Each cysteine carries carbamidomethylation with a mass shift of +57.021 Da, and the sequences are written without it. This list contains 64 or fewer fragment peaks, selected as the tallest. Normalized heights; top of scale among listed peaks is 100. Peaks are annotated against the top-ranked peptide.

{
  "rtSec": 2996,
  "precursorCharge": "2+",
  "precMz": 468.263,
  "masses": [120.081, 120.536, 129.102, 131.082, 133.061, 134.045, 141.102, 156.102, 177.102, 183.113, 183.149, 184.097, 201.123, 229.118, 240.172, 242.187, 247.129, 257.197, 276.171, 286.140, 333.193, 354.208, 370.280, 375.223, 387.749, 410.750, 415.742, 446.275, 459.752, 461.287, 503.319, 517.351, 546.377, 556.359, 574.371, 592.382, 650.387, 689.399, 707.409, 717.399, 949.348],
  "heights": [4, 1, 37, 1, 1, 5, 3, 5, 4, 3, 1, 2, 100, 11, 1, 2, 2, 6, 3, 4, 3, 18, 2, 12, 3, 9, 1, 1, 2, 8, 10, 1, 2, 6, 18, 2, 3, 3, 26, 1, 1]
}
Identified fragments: {"134.045": "y1", "247.129": "y2", "375.223": "y3", "503.319": "y4", "650.387": "y5", "707.409": "y6", "354.208": "y6++", "410.750": "y7++", "229.118": "b2", "286.140": "b3", "689.399": "b6", "201.123": "a2", "459.752": "prec-NH3++", "242.187": "internal-KL", "257.197": "internal-KK", "276.171": "internal-FK", "333.193": "internal-GFK", "370.280": "internal-KKL", "446.275": "internal-IGFK", "461.287": "internal-GFKK", "517.351": "internal-FKKL", "120.081": "immonium F"}
Proposed peptide: DIGFKKLD 99%
Calculated mass: 934.5124 Da; Bond coverage: 7 of 7; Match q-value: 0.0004; Protein: Small ribosomal subunit protein uS14 (LOC113504907, A0A7E5WRE7); Protein positions: 49-56; Species: Trichoplusia ni; Observed mass: 934.511 Da

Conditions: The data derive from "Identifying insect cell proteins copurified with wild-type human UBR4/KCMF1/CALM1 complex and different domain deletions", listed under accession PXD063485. This sample is of Trichoplusia ni origin. Conditions of this sample: strain: High Five cells; material: purified recombinant human UBR4/KCMF1/CALM1 complex with copurified insect proteins; extract: HisTrap affinity and size-exclusion purification. The sample was digested using Asp-N. Instrument: Orbitrap Exploris 480, HCD.